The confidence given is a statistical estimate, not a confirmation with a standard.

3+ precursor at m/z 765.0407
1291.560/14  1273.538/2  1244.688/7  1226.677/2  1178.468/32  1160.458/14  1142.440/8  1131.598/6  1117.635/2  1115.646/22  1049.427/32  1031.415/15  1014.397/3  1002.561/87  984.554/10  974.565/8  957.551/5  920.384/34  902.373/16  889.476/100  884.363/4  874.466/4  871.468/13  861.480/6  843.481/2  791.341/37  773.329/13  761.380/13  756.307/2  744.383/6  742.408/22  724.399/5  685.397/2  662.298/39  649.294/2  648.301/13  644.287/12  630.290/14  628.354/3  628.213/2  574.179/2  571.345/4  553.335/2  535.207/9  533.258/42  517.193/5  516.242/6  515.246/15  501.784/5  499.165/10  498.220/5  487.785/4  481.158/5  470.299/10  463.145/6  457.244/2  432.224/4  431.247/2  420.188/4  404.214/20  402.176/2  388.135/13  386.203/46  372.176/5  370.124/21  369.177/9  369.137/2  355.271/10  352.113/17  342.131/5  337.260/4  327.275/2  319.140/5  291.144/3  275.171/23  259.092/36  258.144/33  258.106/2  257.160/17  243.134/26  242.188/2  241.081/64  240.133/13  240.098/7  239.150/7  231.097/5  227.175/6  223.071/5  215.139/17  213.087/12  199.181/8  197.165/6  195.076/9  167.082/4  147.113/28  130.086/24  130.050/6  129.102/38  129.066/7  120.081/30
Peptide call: KIIDTGGGFILEEEEEEEQK, probability 99%
Elemental formula: C99H157N23O39 | Precursor mass error: -0.3 ppm | Intensity explained: 81% | Bond coverage: 16 of 19 | Source protein: DNA repair protein complementing XP-A cells (XPA, P23025) | Neutral mass: 2292.100 Da
Peak identities:
  120.081 immonium F
  129.102 y_1-H2O
  130.086 y_1-NH3
  147.113 y_1
  199.181 int II-CO
  215.139 int LE-CO
  227.175 int II
  231.097 int EE-CO
  240.098 int EQ-H2O
  241.081 int EE-H2O
  242.188 b_2
  243.134 int LE
  257.160 y_2-H2O
  258.106 int EQ
  258.144 y_2-NH3
  259.092 int EE
  275.171 y_2
  319.140 int GGGF
  327.275 a_3
  337.260 b_3-H2O
  355.271 b_3
  370.124 int EEE-H2O
  372.176 int LEE
  386.203 y_3-H2O
  388.135 int EEE
  404.214 y_3
  470.299 b_4
  501.784 b_10++
  515.246 y_4-H2O
  533.258 y_4
  553.335 b_5-H2O
  571.345 b_5
  644.287 y_5-H2O
  662.298 y_5
  724.399 b_8-H2O
  742.408 b_8
  773.329 y_6-H2O
  791.341 y_6
  861.480 a_9
  871.468 b_9-H2O
  889.476 b_9
  902.373 y_7-H2O
  920.384 y_7
  974.565 a_10
  984.554 b_10-H2O
  1002.561 b_10
  1031.415 y_8-H2O
  1049.427 y_8
  1115.646 b_11
  1160.458 y_9-H2O
  1178.468 y_9
  1226.677 b_12-H2O
  1244.688 b_12
  1273.538 y_10-H2O
  1291.560 y_10

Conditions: The sample comes from Homo sapiens. The fragmentation method was HCD.